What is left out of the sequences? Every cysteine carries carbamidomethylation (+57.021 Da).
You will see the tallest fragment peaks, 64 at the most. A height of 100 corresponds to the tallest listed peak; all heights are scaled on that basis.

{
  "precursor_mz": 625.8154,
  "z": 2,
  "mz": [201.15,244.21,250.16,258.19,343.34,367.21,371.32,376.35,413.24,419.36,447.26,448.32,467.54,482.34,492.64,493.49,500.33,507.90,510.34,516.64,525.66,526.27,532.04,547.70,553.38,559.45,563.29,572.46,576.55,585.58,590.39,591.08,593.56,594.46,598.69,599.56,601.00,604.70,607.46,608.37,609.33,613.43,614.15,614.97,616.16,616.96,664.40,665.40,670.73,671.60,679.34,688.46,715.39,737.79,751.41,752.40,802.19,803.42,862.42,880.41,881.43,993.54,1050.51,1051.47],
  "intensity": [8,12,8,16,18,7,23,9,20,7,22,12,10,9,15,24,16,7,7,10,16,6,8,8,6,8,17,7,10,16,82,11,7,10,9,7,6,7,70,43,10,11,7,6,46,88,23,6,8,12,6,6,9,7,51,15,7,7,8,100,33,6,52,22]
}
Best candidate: SIGIESTDTATR
Reliability: very strong
Mods: none
Elemental formula: C50H87N15O22
Precursor error: +1.0 ppm
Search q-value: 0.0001
Measured neutral mass: 1249.616 Da
Marked peaks: y4+ (448.32), y5+ (563.29), y6+ (664.40), y7+ (751.41), y7++ (376.35), y8+ (880.41), y9+ (993.54), y10+ (1050.51), b2+ (201.15), b3+ (258.19), b4+ (371.32), b5+ (500.33), b7+ (688.46), b8+ (803.42), y7-H2O++ (367.21), y8-H2O+ (862.42), b5-H2O+ (482.34), a4+ (343.34), a6+ (559.45), parent-H2O++ (616.96), y6+ M+1 (665.40), y7+ M+1 (752.40), y8+ M+1 (881.43), y10+ M+1 (1051.47)

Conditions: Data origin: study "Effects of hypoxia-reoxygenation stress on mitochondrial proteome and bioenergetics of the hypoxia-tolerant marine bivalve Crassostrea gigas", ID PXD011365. This sample is of Magallana gigas origin. The sample: material: gill mitochondria; extract: phosphoprotein-enriched mitochondrial proteins. Enzyme: trypsin. Expect fragment mass errors of up to 0.5 m/z.